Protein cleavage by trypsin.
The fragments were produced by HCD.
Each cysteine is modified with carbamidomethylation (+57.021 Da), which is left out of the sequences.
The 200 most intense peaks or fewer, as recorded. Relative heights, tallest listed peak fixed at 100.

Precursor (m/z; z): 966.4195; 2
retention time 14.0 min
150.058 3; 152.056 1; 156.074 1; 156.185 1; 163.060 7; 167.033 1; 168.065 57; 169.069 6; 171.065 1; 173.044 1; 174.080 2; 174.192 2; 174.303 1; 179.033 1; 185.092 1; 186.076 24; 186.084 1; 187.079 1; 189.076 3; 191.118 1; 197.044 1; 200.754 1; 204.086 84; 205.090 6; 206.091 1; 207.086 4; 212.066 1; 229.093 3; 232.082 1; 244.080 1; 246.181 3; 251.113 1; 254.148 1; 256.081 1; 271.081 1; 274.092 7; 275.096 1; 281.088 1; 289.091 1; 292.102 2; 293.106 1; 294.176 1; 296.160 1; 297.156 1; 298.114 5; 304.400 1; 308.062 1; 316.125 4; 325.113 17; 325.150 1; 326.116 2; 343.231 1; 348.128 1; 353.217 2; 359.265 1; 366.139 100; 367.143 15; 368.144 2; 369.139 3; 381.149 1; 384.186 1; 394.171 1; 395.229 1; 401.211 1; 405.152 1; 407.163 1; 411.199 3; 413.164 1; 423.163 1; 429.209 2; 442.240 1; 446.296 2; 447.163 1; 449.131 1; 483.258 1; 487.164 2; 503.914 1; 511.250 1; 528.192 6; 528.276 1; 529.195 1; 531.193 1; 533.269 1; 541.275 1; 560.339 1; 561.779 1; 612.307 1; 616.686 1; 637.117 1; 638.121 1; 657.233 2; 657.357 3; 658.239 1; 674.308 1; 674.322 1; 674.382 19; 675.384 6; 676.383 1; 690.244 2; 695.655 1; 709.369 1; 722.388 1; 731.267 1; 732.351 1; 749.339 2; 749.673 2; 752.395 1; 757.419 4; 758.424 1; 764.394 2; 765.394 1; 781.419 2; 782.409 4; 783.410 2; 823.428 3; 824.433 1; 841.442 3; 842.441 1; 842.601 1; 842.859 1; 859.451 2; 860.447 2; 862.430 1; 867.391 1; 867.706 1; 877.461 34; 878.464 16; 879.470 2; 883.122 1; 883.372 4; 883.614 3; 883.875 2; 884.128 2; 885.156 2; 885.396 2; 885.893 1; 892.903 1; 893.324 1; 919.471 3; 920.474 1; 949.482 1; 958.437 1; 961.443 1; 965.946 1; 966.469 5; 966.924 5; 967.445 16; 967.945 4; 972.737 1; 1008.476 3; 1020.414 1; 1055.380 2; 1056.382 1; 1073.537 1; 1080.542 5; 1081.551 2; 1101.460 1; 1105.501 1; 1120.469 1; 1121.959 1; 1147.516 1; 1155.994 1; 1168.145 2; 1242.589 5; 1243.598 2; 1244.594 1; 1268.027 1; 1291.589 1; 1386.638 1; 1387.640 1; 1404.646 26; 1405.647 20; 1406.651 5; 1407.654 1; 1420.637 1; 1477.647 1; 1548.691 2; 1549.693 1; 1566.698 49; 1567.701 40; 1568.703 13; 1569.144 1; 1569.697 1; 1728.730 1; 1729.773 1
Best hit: GGNLSVK carrying about 1257 Da of N-glycan of unsettled composition
Certainty: high
Interpreted peaks: 168.065 is oxonium HexNAc-2H2O; 169.069 is oxonium HexNAc-2H2O 13C; 186.076 is oxonium HexNAc-H2O; 187.079 is oxonium HexNAc-H2O 13C; 204.086 is oxonium HexNAc; 205.090 is oxonium HexNAc 13C; 206.091 is oxonium HexNAc 13C2; 229.093 is b3; 246.181 is y2; 366.139 is oxonium HexHexNAc; 367.143 is oxonium HexHexNAc 13C; 368.144 is oxonium HexHexNAc 13C2; 401.211 is a5; 411.199 is b5-H2O; 429.209 is b5; 446.296 is y4; 528.192 is oxonium Hex2HexNAc; 528.276 is b6; 529.195 is oxonium Hex2HexNAc 13C; 560.339 is y5; 674.382 is Y0; 675.384 is Y0 13C; 676.383 is Y0 13C2; 877.461 is Y1; 878.464 is Y1 13C; 879.470 is Y1 13C2; 1080.542 is Y2; 1081.551 is Y2 13C; 1242.589 is Y3; 1243.598 is Y3 13C; 1244.594 is Y3 13C2; 1404.646 is Y4; 1405.647 is Y4 13C; 1406.651 is Y4 13C2; 1407.654 is Y4 13C3; 1566.698 is Y5; 1567.701 is Y5 13C; 1568.703 is Y5 13C2; 1569.697 is Y5 13C3